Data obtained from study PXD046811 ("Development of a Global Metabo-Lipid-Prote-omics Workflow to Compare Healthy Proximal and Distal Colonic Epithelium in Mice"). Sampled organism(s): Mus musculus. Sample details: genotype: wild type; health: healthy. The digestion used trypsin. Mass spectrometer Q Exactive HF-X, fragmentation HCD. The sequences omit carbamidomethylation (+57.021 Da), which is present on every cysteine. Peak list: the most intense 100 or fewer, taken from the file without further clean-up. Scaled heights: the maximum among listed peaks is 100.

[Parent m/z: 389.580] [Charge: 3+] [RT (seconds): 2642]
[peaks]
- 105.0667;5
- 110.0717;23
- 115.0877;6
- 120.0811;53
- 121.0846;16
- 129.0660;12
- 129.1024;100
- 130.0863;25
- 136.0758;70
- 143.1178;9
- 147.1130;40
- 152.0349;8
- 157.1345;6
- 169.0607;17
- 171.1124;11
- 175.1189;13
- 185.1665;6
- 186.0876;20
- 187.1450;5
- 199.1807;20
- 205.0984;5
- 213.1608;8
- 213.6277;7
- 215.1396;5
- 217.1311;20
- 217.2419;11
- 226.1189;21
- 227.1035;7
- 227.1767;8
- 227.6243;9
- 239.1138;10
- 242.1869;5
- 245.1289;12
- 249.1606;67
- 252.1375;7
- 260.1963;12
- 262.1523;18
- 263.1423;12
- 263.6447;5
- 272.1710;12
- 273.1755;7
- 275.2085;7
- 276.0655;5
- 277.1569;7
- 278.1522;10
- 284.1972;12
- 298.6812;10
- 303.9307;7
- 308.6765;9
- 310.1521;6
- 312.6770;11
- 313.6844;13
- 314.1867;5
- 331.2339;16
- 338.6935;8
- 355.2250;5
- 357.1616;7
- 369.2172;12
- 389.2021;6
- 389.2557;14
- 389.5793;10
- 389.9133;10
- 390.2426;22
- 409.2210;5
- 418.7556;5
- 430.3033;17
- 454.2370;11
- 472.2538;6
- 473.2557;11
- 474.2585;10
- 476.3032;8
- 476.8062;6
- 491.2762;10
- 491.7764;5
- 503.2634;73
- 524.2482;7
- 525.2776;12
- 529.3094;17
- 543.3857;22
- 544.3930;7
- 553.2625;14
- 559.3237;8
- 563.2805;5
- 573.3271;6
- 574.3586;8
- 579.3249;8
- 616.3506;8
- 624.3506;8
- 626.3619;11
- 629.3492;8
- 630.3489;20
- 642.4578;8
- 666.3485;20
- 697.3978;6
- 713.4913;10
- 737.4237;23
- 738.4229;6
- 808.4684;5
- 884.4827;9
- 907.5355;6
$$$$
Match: SKTHAVLVALK
Reliability: confident, 99%
Modified residues: none
Molecular formula: C53H95N15O14
Theoretical neutral mass: 1165.7183 Da
Explained intensity: 34%
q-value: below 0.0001
Source protein: Proteasome subunit alpha type-1 (Psma1, Q9R1P4)
Organism: Mus musculus
Measured neutral mass: 1165.718 Da
Annotated peaks: 110.0717 is imm H, 129.1024 is y1-H2O, 130.0863 is y1-NH3, 147.1130 is y1, 227.6243 is b4²⁺, 242.1869 is y2-H2O, 260.1963 is y2, 263.1423 is b5²⁺, 263.6447 is b5²⁺ isotope, 284.1972 is AVL internal, 310.1521 is THA internal, 312.6770 is b6²⁺, 331.2339 is y3, 369.2172 is b7²⁺, 389.5793 is p³⁺, 389.9133 is p³⁺ isotope, 409.2210 is THAV internal, 418.7556 is b8²⁺, 430.3033 is y4, 454.2370 is b4, 476.3032 is y9²⁺, 476.8062 is y9²⁺ isotope, 525.2776 is b5, 543.3857 is y5, 544.3930 is y5 isotope, 624.3506 is b6, 642.4578 is y6, 713.4913 is y7, 737.4237 is b7, 738.4229 is b7 isotope, 907.5355 is b9